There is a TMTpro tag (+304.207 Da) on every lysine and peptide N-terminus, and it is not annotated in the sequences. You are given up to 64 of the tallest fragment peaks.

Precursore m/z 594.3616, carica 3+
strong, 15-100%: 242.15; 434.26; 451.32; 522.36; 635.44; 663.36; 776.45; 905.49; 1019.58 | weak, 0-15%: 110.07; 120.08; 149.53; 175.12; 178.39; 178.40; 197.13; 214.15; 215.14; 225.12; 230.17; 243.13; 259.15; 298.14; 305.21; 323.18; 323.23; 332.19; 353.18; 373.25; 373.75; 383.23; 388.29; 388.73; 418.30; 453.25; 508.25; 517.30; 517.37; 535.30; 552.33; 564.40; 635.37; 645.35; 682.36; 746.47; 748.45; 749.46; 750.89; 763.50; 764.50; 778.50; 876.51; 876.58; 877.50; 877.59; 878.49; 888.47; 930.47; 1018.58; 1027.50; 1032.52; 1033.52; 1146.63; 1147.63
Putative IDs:
#1 ETQIELQLAK [almost certain]
Calculated mass: 1780.0591 Da
Error: +2.1 ppm
Intensity explained: 69%
Cleavages seen: 9 of 9
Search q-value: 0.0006
Protein match: Protein MUM2 (MUM2, P38236)
Protein's organism: Saccharomyces cerevisiae
Residues the ladder does not order: none
Peaks accounted for: 214.15 [QI-CO internal], 215.14 [IE-CO internal], 225.12 [IE-H2O internal], 242.15 [QI internal], 243.13 [IE internal], 305.21 [whole tag], 434.26 [b_1], 451.32 [y_1], 517.30 [b_2-H2O], 522.36 [y_2], 535.30 [b_2], 635.37 [a_3], 635.44 [y_3], 645.35 [b_3-H2O], 663.36 [b_3], 746.47 [y_4-NH3], 748.45 [a_4], 763.50 [y_4], 776.45 [b_4], 876.58 [y_5], 877.50 [a_5], 878.49 [a_5 13C], 888.47 [b_5-NH3], 905.49 [b_5], 1018.58 [b_6], 1146.63 [b_7]

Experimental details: organism=Saccharomyces cerevisiae. Recorded for this sample: strain: W303; material: cells; genotype: wild type; medium: YEPD (yeast extract, peptone, glucose); method: TMT isobaric labelling. Protease used: trypsin. Fragmentation was done with HCD.